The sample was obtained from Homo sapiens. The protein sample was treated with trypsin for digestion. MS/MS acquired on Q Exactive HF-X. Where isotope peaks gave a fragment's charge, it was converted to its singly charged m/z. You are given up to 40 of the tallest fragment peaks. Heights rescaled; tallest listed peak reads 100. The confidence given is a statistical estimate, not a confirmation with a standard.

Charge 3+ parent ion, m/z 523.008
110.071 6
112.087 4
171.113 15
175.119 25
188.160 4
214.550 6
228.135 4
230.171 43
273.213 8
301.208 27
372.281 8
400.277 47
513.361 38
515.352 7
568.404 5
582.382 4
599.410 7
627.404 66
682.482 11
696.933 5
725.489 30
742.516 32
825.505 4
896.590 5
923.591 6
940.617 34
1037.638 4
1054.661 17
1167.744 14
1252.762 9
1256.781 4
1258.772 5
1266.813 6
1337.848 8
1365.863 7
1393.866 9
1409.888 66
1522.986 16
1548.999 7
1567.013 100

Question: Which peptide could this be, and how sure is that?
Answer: [TMT6plex]-AVLNPTPIK[TMT6plex]R
Confidence: 99%
Next best: none

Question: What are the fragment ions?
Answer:
112.09 → imm R-17
175.12 → y1
228.14 → int(LN)
230.17 → intact tag
273.21 → a1
301.21 → b1
372.28 → a2
400.28 → b2
513.36 → b3
515.35 → y2-17
568.40 → int(PIK[TMT6plex])
599.41 → a4
627.40 → b4
725.49 → y4-17
742.52 → y4
825.51 → b6
923.59 → y6-17
940.62 → y6
1037.64 → y7-17
1054.66 → y7
1167.74 → y8
1266.81 → y9
1567.01 → precursor

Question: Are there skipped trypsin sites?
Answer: 1: after K9.

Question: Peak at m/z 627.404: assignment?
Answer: m/z 627.404 is identified as b4, representing the first 4 residues (AVLN), charge 1+.